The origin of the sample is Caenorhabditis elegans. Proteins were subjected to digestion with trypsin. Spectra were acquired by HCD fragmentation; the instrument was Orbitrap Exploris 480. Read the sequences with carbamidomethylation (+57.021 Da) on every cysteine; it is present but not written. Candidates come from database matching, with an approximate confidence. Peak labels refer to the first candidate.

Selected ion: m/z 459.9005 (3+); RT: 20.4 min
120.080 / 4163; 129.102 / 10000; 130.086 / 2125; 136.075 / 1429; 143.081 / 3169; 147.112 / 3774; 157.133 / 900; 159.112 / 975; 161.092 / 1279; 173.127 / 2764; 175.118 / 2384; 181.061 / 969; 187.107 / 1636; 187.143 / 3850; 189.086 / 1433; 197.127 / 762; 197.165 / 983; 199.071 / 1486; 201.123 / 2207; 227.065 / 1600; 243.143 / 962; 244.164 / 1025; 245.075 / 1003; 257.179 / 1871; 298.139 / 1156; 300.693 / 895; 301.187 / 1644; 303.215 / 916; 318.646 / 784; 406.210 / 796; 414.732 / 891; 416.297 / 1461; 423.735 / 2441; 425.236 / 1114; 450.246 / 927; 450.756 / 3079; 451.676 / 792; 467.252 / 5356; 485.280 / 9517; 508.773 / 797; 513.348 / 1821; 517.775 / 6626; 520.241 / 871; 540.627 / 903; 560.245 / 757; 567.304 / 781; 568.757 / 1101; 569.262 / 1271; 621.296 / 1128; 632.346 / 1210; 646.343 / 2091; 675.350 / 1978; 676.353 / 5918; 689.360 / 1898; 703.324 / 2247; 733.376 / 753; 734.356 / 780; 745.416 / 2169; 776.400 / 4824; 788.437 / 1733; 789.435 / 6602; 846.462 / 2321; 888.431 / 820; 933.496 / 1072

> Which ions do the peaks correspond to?
147.112 is y1 +K, 646.343 is y5, 745.416 is y6 +V, 846.462 is y7 +T, 423.735 is y7(2+), 933.496 is y8 +S, 467.252 is y8(2+), 517.775 is y9(2+) +T, 567.304 is y10(2+) +V, 245.075 is b2 +ED, 129.102 is y1-18, 130.086 is y1-17, 414.732 is y7-18(2+), 508.773 is y9-18(2+), 227.065 is b2-18

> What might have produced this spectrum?
EDVTSTVDRVEK
Posterior probability: 0.99

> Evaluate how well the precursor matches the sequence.
Calculation gives m/z 459.9001, hence an error of +1.0 ppm.

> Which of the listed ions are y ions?
y1, y5, y6, y7, y8, y9 and y10.

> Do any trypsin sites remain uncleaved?
The peptide has 1, after R9.

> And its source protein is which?
B box-type domain-containing protein (nhl-2, Q19818), residues 282 to 293.